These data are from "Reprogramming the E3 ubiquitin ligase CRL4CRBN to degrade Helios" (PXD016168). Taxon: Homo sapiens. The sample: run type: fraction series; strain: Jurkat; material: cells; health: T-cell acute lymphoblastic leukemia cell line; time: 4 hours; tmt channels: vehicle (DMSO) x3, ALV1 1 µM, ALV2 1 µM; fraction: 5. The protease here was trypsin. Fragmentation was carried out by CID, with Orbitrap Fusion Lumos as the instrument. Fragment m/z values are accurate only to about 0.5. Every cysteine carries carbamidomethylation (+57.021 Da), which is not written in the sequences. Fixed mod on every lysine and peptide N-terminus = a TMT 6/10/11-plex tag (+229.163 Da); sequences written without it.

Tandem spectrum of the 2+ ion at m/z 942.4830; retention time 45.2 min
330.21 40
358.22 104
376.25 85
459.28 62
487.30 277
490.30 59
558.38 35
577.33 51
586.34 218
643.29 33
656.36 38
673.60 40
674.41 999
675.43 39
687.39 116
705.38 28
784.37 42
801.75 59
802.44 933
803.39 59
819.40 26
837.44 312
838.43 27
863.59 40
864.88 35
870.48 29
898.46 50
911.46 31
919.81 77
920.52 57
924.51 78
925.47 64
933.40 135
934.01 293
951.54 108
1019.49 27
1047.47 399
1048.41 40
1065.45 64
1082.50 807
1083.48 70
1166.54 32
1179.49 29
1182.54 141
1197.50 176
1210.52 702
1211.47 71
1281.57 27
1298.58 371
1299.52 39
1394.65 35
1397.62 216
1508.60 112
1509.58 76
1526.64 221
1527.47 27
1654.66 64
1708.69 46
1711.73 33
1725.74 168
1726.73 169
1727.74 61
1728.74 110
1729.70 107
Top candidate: QEVTDMNYPSNK (high)
PTMs: only the fixed ones; Error: +0.7 ppm; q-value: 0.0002; Protein match: NAD-dependent protein deacetylase sirtuin-1 (SIRT1, Q96EB6); Protein positions: 735-746
Marked peaks: [(376.25, "y1"), (490.30, "y2"), (577.33, "y3"), (674.41, "y4"), (837.44, "y5"), (951.54, "y6"), (1082.50, "y7"), (1197.50, "y8"), (1298.58, "y9"), (1397.62, "y10"), (1526.64, "y11"), (358.22, "b1"), (487.30, "b2"), (586.34, "b3"), (687.39, "b4"), (802.44, "b5"), (933.40, "b6"), (1047.47, "b7"), (1210.52, "b8"), (1394.65, "b10"), (1508.60, "b11"), (656.36, "y4-H2O"), (819.40, "y5-H2O"), (1065.45, "y7-NH3"), (1179.49, "y8-H2O"), (1281.57, "y9-NH3"), (784.37, "b5-H2O"), (330.21, "a1"), (459.28, "a2"), (558.38, "a3"), (1019.49, "a7"), (1182.54, "a8"), (675.43, "y4 isotope"), (803.39, "b5 isotope"), (838.43, "y5 isotope"), (1048.41, "b7 isotope"), (1083.48, "y7 isotope"), (1211.47, "b8 isotope"), (1299.52, "y9 isotope"), (1509.58, "b11 isotope"), (1527.47, "y11 isotope")]